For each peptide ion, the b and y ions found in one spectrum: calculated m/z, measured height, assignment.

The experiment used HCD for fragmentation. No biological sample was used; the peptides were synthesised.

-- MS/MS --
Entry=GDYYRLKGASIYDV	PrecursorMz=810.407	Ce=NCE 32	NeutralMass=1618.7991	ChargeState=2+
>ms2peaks
    m/z=118.086, abundance=79, ann=y(1)
    m/z=173.056, abundance=79, ann=b(2)
    m/z=233.113, abundance=381, ann=y(2)
    m/z=336.119, abundance=171, ann=b(3)
    m/z=396.177, abundance=276, ann=y(3)
    m/z=477.246, abundance=92, ann=b(8)(2+)
    m/z=556.280, abundance=210, ann=b(10)(2+)
    m/z=612.822, abundance=223, ann=b(11)(2+)
    m/z=655.283, abundance=355, ann=b(5)
    m/z=694.354, abundance=184, ann=b(12)(2+)
    m/z=724.383, abundance=289, ann=y(12)(2+)
    m/z=751.867, abundance=999, ann=b(13)(2+)
    m/z=768.367, abundance=276, ann=b(6)
    m/z=896.462, abundance=657, ann=b(7)
    m/z=953.484, abundance=145, ann=b(8)
    m/z=1024.521, abundance=447, ann=b(9)
    m/z=1111.553, abundance=302, ann=b(10)
    m/z=1224.637, abundance=473, ann=b(11)
    m/z=1387.700, abundance=53, ann=b(12)

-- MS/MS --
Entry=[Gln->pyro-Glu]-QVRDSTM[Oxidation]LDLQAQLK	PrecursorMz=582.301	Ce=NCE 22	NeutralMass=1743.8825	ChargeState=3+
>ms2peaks
    m/z=147.113, abundance=330, ann=y(1)
    m/z=260.197, abundance=240, ann=y(2)
    m/z=294.179, abundance=30, ann=y(5)(2+)
    m/z=350.721, abundance=230, ann=y(6)(2+)
    m/z=388.255, abundance=180, ann=y(3)
    m/z=408.235, abundance=120, ann=y(7)(2+)
    m/z=409.179, abundance=819, ann=b(7)(2+)
    m/z=459.293, abundance=699, ann=y(4)
    m/z=464.777, abundance=320, ann=y(8)(2+)
    m/z=465.721, abundance=320, ann=b(8)(2+)
    m/z=482.236, abundance=40, ann=b(4)
    m/z=523.235, abundance=899, ann=b(9)(2+)
    m/z=538.294, abundance=220, ann=y(9)(2+)
    m/z=579.777, abundance=370, ann=b(10)(2+)
    m/z=587.351, abundance=939, ann=y(5)
    m/z=643.806, abundance=210, ann=b(11)(2+)
    m/z=670.315, abundance=400, ann=b(6)
    m/z=679.324, abundance=190, ann=b(12)(2+)
    m/z=700.435, abundance=839, ann=y(6)
    m/z=743.354, abundance=150, ann=b(13)(2+)
    m/z=799.896, abundance=190, ann=b(14)(2+)
    m/z=815.462, abundance=999, ann=y(7)
    m/z=817.351, abundance=829, ann=b(7)
    m/z=928.546, abundance=559, ann=y(8)
    m/z=930.435, abundance=150, ann=b(8)
    m/z=1045.462, abundance=330, ann=b(9)
    m/z=1158.546, abundance=40, ann=b(10)

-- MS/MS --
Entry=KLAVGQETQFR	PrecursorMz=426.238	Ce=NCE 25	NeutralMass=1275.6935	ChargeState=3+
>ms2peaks
    m/z=175.119, abundance=180, ann=y(1)
    m/z=235.160, abundance=30, ann=b(5)(2+)
    m/z=242.186, abundance=60, ann=b(2)
    m/z=276.150, abundance=90, ann=y(4)(2+)
    m/z=299.190, abundance=50, ann=b(6)(2+)
    m/z=313.223, abundance=210, ann=b(3)
    m/z=322.187, abundance=509, ann=y(2)
    m/z=363.711, abundance=30, ann=b(7)(2+)
    m/z=404.701, abundance=20, ann=y(6)(2+)
    m/z=412.292, abundance=450, ann=b(4)
    m/z=414.235, abundance=100, ann=b(8)(2+)
    m/z=433.212, abundance=130, ann=y(7)(2+)
    m/z=450.246, abundance=669, ann=y(3)
    m/z=469.313, abundance=320, ann=b(5)
    m/z=551.294, abundance=999, ann=y(4)
    m/z=597.372, abundance=400, ann=b(6)
    m/z=680.336, abundance=719, ann=y(5)
    m/z=726.414, abundance=190, ann=b(7)
    m/z=827.462, abundance=30, ann=b(8)

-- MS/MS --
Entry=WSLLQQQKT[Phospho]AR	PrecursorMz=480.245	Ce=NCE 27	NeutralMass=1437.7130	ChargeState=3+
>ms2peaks
    m/z=175.119, abundance=80, ann=y(1)
    m/z=246.156, abundance=270, ann=y(2)
    m/z=274.119, abundance=170, ann=b(2)
    m/z=278.136, abundance=30, ann=y(4)(2+)
    m/z=406.195, abundance=50, ann=y(6)(2+)
    m/z=427.170, abundance=50, ann=y(3)
    m/z=470.224, abundance=180, ann=y(7)(2+)
    m/z=526.766, abundance=440, ann=y(8)(2+)
    m/z=555.265, abundance=50, ann=y(4)
    m/z=583.308, abundance=470, ann=y(9)(2+)
    m/z=626.824, abundance=999, ann=y(10)(2+)
    m/z=683.324, abundance=40, ann=y(5)

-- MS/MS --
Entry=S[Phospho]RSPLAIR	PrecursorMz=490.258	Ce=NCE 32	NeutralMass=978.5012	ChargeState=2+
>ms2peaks
    m/z=175.119, abundance=999, ann=y(1)
    m/z=285.192, abundance=110, ann=y(5)(2+)
    m/z=288.203, abundance=70, ann=y(2)
    m/z=359.240, abundance=100, ann=y(3)
    m/z=406.759, abundance=919, ann=y(7)(2+)
    m/z=472.324, abundance=60, ann=y(4)
    m/z=569.377, abundance=509, ann=y(5)
    m/z=656.409, abundance=659, ann=y(6)
    m/z=692.313, abundance=60, ann=b(6)

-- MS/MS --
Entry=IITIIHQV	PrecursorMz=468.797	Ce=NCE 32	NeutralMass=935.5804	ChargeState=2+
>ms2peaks
    m/z=118.086, abundance=50, ann=y(1)
    m/z=227.175, abundance=380, ann=b(2)
    m/z=246.145, abundance=180, ann=y(2)
    m/z=328.223, abundance=120, ann=b(3)
    m/z=383.204, abundance=999, ann=y(3)
    m/z=496.288, abundance=300, ann=y(4)
    m/z=609.372, abundance=120, ann=y(5)
    m/z=710.420, abundance=879, ann=y(6)
    m/z=823.504, abundance=120, ann=y(7)

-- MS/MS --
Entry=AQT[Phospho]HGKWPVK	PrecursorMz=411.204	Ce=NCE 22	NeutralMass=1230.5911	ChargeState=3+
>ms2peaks
    m/z=147.113, abundance=959, ann=y(1)
    m/z=200.103, abundance=460, ann=b(2)
    m/z=246.181, abundance=90, ann=y(2)
    m/z=265.160, abundance=100, ann=y(4)(2+)
    m/z=329.208, abundance=80, ann=y(5)(2+)
    m/z=343.234, abundance=609, ann=y(3)
    m/z=352.150, abundance=460, ann=b(6)(2+)
    m/z=357.719, abundance=250, ann=y(6)(2+)
    m/z=426.248, abundance=539, ann=y(7)(2+)
    m/z=445.189, abundance=320, ann=b(7)(2+)
    m/z=493.716, abundance=310, ann=b(8)(2+)
    m/z=516.755, abundance=679, ann=y(8)(2+)
    m/z=529.313, abundance=420, ann=y(4)
    m/z=543.250, abundance=999, ann=b(9)(2+)
    m/z=580.784, abundance=549, ann=y(9)(2+)
    m/z=703.292, abundance=180, ann=b(6)
    m/z=714.430, abundance=100, ann=y(6)
    m/z=889.372, abundance=110, ann=b(7)

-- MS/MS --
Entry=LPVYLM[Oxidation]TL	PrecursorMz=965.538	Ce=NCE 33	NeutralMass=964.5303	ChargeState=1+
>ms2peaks
    m/z=211.144, abundance=350, ann=b(2)
    m/z=233.150, abundance=80, ann=y(2)
    m/z=310.213, abundance=400, ann=b(3)
    m/z=380.185, abundance=190, ann=y(3)
    m/z=473.276, abundance=999, ann=b(4)
    m/z=493.269, abundance=90, ann=y(4)
    m/z=586.360, abundance=320, ann=b(5)
    m/z=733.395, abundance=180, ann=b(6)
    m/z=834.443, abundance=80, ann=b(7)
    m/z=852.454, abundance=190, ann=y(7)

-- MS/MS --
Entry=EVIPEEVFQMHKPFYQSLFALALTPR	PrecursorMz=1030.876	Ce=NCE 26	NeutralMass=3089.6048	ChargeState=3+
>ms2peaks
    m/z=229.118, abundance=999, ann=b(2)
    m/z=272.172, abundance=122, ann=y(2)
    m/z=342.202, abundance=146, ann=b(3)
    m/z=373.219, abundance=97, ann=y(3)
    m/z=486.303, abundance=73, ann=y(4)
    m/z=557.341, abundance=171, ann=y(5)
    m/z=670.425, abundance=171, ann=y(6)
    m/z=697.340, abundance=24, ann=b(6)
    m/z=741.462, abundance=171, ann=y(7)
    m/z=812.448, abundance=73, ann=y(14)(2+)
    m/z=876.496, abundance=97, ann=y(15)(2+)
    m/z=888.530, abundance=317, ann=y(8)
    m/z=945.025, abundance=73, ann=y(16)(2+)
    m/z=1001.614, abundance=73, ann=y(9)
    m/z=1010.545, abundance=73, ann=y(17)(2+)
    m/z=1074.575, abundance=24, ann=y(18)(2+)
    m/z=1088.646, abundance=146, ann=y(10)
    m/z=1148.109, abundance=49, ann=y(19)(2+)
    m/z=1197.643, abundance=73, ann=y(20)(2+)
    m/z=1216.705, abundance=73, ann=y(11)
    m/z=1262.164, abundance=73, ann=y(21)(2+)
    m/z=1267.643, abundance=49, ann=b(21)(2+)
    m/z=1326.686, abundance=49, ann=y(22)(2+)
    m/z=1375.212, abundance=585, ann=y(23)(2+)
    m/z=1431.754, abundance=49, ann=y(24)(2+)
    m/z=1623.889, abundance=219, ann=y(14)

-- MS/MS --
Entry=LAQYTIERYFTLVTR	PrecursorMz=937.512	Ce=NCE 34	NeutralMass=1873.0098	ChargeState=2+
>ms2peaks
    m/z=175.119, abundance=999, ann=y(1)
    m/z=185.128, abundance=240, ann=b(2)
    m/z=276.167, abundance=210, ann=y(2)
    m/z=313.187, abundance=579, ann=b(3)
    m/z=375.235, abundance=140, ann=y(3)
    m/z=476.250, abundance=70, ann=b(4)
    m/z=488.319, abundance=140, ann=y(4)
    m/z=528.303, abundance=529, ann=y(8)(2+)
    m/z=577.298, abundance=100, ann=b(5)
    m/z=589.367, abundance=140, ann=y(5)
    m/z=592.825, abundance=80, ann=y(9)(2+)
    m/z=649.367, abundance=70, ann=y(10)(2+)
    m/z=690.382, abundance=70, ann=b(6)
    m/z=693.856, abundance=70, ann=b(11)(2+)
    m/z=699.891, abundance=50, ann=y(11)(2+)
    m/z=736.435, abundance=190, ann=y(6)
    m/z=781.422, abundance=120, ann=y(12)(2+)
    m/z=845.452, abundance=70, ann=y(13)(2+)
    m/z=880.970, abundance=70, ann=y(14)(2+)
    m/z=899.499, abundance=380, ann=y(7)
    m/z=975.526, abundance=160, ann=b(8)
    m/z=1055.600, abundance=70, ann=y(8)
    m/z=1138.589, abundance=80, ann=b(9)
    m/z=1285.658, abundance=100, ann=b(10)
    m/z=1386.705, abundance=140, ann=b(11)
    m/z=1499.789, abundance=180, ann=b(12)
    m/z=1598.858, abundance=130, ann=b(13)
    m/z=1699.905, abundance=110, ann=b(14)

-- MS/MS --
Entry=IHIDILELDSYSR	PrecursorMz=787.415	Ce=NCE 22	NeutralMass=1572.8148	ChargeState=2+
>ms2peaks
    m/z=175.119, abundance=30, ann=y(1)
    m/z=251.150, abundance=999, ann=b(2)
    m/z=262.151, abundance=40, ann=y(2)
    m/z=364.234, abundance=519, ann=b(3)
    m/z=425.214, abundance=30, ann=y(3)
    m/z=479.261, abundance=210, ann=b(4)
    m/z=512.246, abundance=210, ann=y(4)
    m/z=592.345, abundance=380, ann=b(5)
    m/z=627.273, abundance=210, ann=y(5)
    m/z=705.429, abundance=270, ann=b(6)
    m/z=730.873, abundance=639, ann=y(12)(2+)
    m/z=740.357, abundance=220, ann=y(6)
    m/z=834.472, abundance=160, ann=b(7)
    m/z=869.400, abundance=370, ann=y(7)
    m/z=947.556, abundance=120, ann=b(8)
    m/z=982.484, abundance=480, ann=y(8)
    m/z=1062.583, abundance=120, ann=b(9)
    m/z=1095.568, abundance=140, ann=y(9)
    m/z=1149.615, abundance=10, ann=b(10)
    m/z=1210.595, abundance=539, ann=y(10)
    m/z=1312.678, abundance=20, ann=b(11)
    m/z=1323.679, abundance=789, ann=y(11)

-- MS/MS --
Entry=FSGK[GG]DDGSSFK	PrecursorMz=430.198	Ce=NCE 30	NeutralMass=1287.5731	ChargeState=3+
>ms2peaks
    m/z=147.113, abundance=380, ann=y(1)
    m/z=235.108, abundance=220, ann=b(2)
    m/z=294.181, abundance=250, ann=y(2)
    m/z=381.213, abundance=240, ann=y(3)
    m/z=468.245, abundance=140, ann=y(4)
    m/z=499.233, abundance=300, ann=y(8)(2+)
    m/z=525.267, abundance=569, ann=y(5)
    m/z=527.744, abundance=170, ann=y(9)(2+)
    m/z=571.260, abundance=140, ann=y(10)(2+)
    m/z=640.294, abundance=470, ann=y(6)
    m/z=755.321, abundance=999, ann=y(7)
    m/z=997.458, abundance=50, ann=y(8)

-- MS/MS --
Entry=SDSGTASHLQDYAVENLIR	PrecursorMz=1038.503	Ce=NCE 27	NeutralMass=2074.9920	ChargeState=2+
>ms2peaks
    m/z=175.119, abundance=230, ann=y(1)
    m/z=515.330, abundance=180, ann=y(4)
    m/z=644.373, abundance=160, ann=y(5)
    m/z=735.889, abundance=320, ann=y(12)(2+)
    m/z=743.295, abundance=230, ann=b(8)
    m/z=743.441, abundance=100, ann=y(6)
    m/z=779.405, abundance=300, ann=y(13)(2+)
    m/z=814.478, abundance=140, ann=y(7)
    m/z=814.923, abundance=130, ann=y(14)(2+)
    m/z=856.380, abundance=330, ann=b(9)
    m/z=893.958, abundance=90, ann=y(16)(2+)
    m/z=937.474, abundance=999, ann=y(17)(2+)
    m/z=977.541, abundance=410, ann=y(8)
    m/z=984.438, abundance=170, ann=b(10)
    m/z=1092.568, abundance=270, ann=y(9)
    m/z=1099.465, abundance=270, ann=b(11)
    m/z=1220.627, abundance=470, ann=y(10)
    m/z=1262.528, abundance=110, ann=b(12)
    m/z=1432.634, abundance=120, ann=b(14)
    m/z=1470.770, abundance=160, ann=y(12)
    m/z=1557.802, abundance=190, ann=y(13)
    m/z=1901.888, abundance=110, ann=b(18)